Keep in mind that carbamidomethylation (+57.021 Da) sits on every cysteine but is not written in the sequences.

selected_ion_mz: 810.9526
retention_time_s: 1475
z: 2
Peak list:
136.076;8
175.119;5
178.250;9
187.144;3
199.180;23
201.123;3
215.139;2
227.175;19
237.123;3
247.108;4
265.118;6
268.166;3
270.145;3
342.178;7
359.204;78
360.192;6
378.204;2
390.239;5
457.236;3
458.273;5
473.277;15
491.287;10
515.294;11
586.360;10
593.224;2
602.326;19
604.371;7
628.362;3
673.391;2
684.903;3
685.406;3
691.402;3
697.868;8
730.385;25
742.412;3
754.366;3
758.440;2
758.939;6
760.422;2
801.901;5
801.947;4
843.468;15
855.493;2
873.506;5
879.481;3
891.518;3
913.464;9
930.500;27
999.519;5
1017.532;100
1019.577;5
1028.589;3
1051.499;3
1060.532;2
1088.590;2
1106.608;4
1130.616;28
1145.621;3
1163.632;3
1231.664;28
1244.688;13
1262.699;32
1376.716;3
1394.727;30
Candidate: LIYKASTLESGVPSR, probability 0.99
PTMs: none
Theoretical neutral mass: 1619.8883 Da
Mass error: +1.5 ppm
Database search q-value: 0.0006
Precursor neutral mass: 1619.891 Da
Order not fixed by the main ion series: K4-E9, P13-S14
Marked peaks: 175.119 (y1); 359.204 (y3); 458.273 (y4); 515.294 (y5); 602.326 (y6); 1231.664 (y12); 1394.727 (y13); 697.868 (y13 2+); 227.175 (b2); 390.239 (b3); 1019.577 (b9); 1106.608 (b10); 1163.632 (b11); 1262.699 (b12); 342.178 (y3-NH3); 1376.716 (y13-H2O); 760.422 (b7-NH3); 873.506 (b8-NH3); 1088.590 (b10-H2O); 1145.621 (b11-H2O); 1244.688 (b12-H2O); 199.180 (a2); 801.947 (prec-H2O 2+); 187.144 (internal-TL-CO); 215.139 (internal-TL); 136.076 (imm(Y))

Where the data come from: The analysed material came from Homo sapiens. Sample conditions: material: blood plasma IgG; clinical group: healthy control. The peptides result from digestion with trypsin. How were the spectra acquired? On Orbitrap Fusion Lumos, using HCD.